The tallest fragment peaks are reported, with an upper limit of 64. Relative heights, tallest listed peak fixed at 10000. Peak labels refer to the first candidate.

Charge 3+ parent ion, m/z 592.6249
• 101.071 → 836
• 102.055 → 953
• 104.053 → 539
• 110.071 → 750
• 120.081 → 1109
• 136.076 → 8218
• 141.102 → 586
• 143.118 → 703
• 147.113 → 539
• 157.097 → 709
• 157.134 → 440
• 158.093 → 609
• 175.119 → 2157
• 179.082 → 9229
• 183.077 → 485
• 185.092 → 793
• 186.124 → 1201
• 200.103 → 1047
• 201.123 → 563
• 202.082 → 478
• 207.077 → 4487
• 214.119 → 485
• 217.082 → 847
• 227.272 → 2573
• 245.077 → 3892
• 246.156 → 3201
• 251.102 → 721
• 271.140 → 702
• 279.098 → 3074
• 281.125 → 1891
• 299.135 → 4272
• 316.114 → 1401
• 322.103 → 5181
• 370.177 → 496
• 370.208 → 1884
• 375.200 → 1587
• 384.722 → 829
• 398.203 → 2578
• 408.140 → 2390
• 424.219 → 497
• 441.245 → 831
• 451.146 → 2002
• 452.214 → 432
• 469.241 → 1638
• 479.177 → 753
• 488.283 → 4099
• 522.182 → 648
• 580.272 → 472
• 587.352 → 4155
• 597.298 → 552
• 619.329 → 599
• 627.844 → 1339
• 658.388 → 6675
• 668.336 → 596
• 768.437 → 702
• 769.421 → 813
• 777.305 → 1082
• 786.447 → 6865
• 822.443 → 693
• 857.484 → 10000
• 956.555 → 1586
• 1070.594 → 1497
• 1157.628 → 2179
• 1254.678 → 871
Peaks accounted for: 175.119 is y1 | 246.156 is y2 | 375.200 is y3 | 488.283 is y4 | 587.352 is y5 | 658.388 is y6 | 786.447 is y7 | 857.484 is y8 | 956.555 is y9 | 1070.594 is y10 | 1157.628 is y11 | 1254.678 is y12 | 627.844 is y12^2 | 207.077 is b1 | 322.103 is b2 | 451.146 is b3 | 522.182 is b4 | 158.093 is y1-NH3 | 768.437 is y7-H2O | 769.421 is y7-NH3 | 384.722 is y7-H2O^2 | 619.329 is y12-NH3^2 | 179.082 is a1 | 157.097 is int. PS-CO | 185.092 is int. PS | 186.124 is int. NV-CO | 200.103 is int. AQ | 202.082 is int. SN | 214.119 is int. NV | 217.082 is int. DE-CO | 245.077 is int. DE | 271.140 is int. AQA | 281.125 is int. PSN-H2O | 299.135 is int. PSN | 316.114 is int. DEA | 370.208 is int. VAQA | 398.203 is int. PSNV | 469.241 is int. PSNVA | 597.298 is int. PSNVAQ | 101.071 is immonium Q | 102.055 is immonium E | 136.076 is immonium Y
Interpretation: (+43.01)-YDEAPSNVAQAVIEAR - 0.80
Neutral mass: 1774.853 Da

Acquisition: Digest: trypsin. Precursors were fragmented using HCD.